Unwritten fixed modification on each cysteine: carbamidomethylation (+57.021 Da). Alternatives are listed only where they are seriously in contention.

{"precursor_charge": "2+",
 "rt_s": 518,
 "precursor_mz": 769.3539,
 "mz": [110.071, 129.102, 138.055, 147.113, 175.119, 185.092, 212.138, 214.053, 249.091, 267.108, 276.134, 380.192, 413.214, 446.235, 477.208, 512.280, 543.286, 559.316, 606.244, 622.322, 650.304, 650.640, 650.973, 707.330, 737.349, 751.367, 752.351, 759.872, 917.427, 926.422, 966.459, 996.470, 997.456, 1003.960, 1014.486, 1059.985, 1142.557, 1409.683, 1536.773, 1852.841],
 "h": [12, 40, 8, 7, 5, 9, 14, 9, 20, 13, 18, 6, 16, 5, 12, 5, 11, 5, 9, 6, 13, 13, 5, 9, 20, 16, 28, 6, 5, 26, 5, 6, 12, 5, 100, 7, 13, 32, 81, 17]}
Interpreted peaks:
  147.113 y1 +K
  446.235 y4 +NNA
  559.316 y5 +L
  917.427 y8 +END
  1014.486 y9 +P
  249.091 b2 +TM[Oxidation]
  129.102 y1-H2O
  996.470 y9-H2O
  997.456 y9-NH3
  185.092 b2-CH4SO
  737.349 precursor-CH4SO 2+
  413.214 internal-LNNA
Peptide call: TM[Oxidation]M[Oxidation]KPENDLNNAK, secure
PTMs: oxidation on M2 and oxidation on M3
Precursor mass error: +1.3 ppm
Matched intensity: 38%
Backbone bonds with an ion: 6 of 12
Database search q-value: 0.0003
Source protein: Laminin subunit alpha (LOC412663, A0A7M7MR84)
Order not fixed by the main ion series: T1-M2, M3-K4, E6-D8, N10-A12

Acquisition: Species of origin: Apis mellifera. The peptides result from digestion with trypsin. These spectra were measured on Q Exactive.